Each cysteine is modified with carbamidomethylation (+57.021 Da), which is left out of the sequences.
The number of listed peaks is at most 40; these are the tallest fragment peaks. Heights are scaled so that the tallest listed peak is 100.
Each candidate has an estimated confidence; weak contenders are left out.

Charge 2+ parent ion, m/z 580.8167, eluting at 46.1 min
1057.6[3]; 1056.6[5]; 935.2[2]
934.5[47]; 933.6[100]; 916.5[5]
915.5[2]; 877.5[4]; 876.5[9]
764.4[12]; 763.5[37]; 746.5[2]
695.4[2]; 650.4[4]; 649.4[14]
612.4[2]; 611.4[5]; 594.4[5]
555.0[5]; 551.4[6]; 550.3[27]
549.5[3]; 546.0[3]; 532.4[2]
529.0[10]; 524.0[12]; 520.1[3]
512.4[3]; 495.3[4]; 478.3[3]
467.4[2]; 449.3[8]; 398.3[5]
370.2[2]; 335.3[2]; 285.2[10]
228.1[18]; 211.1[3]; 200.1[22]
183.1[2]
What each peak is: 335.3 (y3); 449.3 (y4); 550.3 (y5); 649.4 (y6); 763.5 (y7); 876.5 (y8); 933.6 (y9); 524.0 (y10++); 228.1 (b2); 285.2 (b3); 398.3 (b4); 512.4 (b5); 611.4 (b6); 532.4 (y5-H2O); 746.5 (y7-NH3); 915.5 (y9-H2O); 916.5 (y9-NH3); 211.1 (b2-NH3); 495.3 (b5-NH3); 594.4 (b6-NH3); 695.4 (b7-NH3); 200.1 (a2); 370.2 (a4); 551.4 (y5 iso1); 612.4 (b6 iso1); 650.4 (y6 iso1); 764.4 (y7 iso1); 877.5 (y8 iso1); 934.5 (y9 iso1)
Top hit: NIGLNVTNTSK
ID confidence: confident
Chemical formula: C48H85N15O18
Calculated mass: 1159.6197 Da
Error: -0.7 ppm
Explained intensity: 90%
Bond coverage: 8 of 10
Source protein: Lppt protein (mhp384, Q600S0)
Protein positions: 138-148
Protein's organism: Mesomycoplasma hyopneumoniae
Residues whose order the peaks leave open: T9-K11

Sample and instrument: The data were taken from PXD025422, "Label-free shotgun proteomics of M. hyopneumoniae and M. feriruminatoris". The study covers Mesomycoplasma hyopneumoniae 232 and Mycoplasma feriruminatoris. Experimental condition: strain: 232; material: cells; medium: Hayflick medium without glucose with 0.5% sodium pyruvate; time: 48 h growth. Enzymatic digestion was performed using trypsin. Mass spectrometer: LTQ Orbitrap Velos. Fragmentation method: CID. Fragment m/z values are accurate only to about 0.5.